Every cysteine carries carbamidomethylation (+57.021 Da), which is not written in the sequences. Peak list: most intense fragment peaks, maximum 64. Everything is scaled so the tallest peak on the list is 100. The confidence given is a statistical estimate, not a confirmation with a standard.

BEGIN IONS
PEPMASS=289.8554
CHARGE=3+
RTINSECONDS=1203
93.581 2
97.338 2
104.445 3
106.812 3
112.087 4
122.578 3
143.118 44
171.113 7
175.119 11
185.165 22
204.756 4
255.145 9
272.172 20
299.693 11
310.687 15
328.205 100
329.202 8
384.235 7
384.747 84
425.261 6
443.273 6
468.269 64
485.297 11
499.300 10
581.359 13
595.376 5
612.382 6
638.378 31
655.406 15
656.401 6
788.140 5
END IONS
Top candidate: VLGLGRPR - 99%
Theoretical neutral mass: 866.5450 Da
Error: -0.7 ppm
Share of listed intensity explained: 84%
Taxon: Ferrimicrobium acidiphilum
Order not shown by the fragments: G5-R6
Matched peaks: y1 (175.119), y2 (272.172), y4 (485.297), y5²⁺ (299.693), y6 (655.406), y6²⁺ (328.205), y7²⁺ (384.747), y2-NH3 (255.145), y4-NH3 (468.269), y5-NH3 (581.359), y6-NH3 (638.378), a2 (185.165), LG-CO internal (143.118), LG internal (171.113), GLGR internal (384.235), Imm-R-NH3 (112.087)

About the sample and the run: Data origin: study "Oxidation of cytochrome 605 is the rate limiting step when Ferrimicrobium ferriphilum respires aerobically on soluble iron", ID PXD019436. The biological material was derived from Ferrimicrobium acidiphilum DSM 19497. Conditions of this sample: strain: DSM 19497; material: cells. Digestion protease: trypsin. For these measurements the instrument was Orbitrap Fusion and fragmentation was done by HCD.